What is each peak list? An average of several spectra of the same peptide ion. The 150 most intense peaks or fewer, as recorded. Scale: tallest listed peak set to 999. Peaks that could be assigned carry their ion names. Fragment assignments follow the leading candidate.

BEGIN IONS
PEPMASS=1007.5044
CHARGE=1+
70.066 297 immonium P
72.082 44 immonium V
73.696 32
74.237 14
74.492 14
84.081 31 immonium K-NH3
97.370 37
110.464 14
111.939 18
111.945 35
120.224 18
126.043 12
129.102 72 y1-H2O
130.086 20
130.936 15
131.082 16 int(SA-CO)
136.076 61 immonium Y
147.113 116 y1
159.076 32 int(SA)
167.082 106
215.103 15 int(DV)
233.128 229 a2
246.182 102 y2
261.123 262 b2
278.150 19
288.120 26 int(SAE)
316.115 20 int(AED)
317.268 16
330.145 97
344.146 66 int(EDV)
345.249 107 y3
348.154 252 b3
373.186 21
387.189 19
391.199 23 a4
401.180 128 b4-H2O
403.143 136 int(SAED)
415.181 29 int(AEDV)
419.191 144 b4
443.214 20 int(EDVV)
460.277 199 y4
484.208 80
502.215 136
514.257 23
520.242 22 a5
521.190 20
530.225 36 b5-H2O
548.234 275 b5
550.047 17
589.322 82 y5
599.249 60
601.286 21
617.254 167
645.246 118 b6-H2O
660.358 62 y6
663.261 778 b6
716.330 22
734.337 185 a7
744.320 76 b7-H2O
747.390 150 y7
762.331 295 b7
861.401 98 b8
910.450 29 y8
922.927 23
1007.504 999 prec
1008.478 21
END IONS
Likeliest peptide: PYSAEDVVK
Estimated probability: 99%
Molecular formula: C45H70N10O16 | Explained intensity: 84%

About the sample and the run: Sampled organism(s): Escherichia coli. Method used for fragmentation: HCD.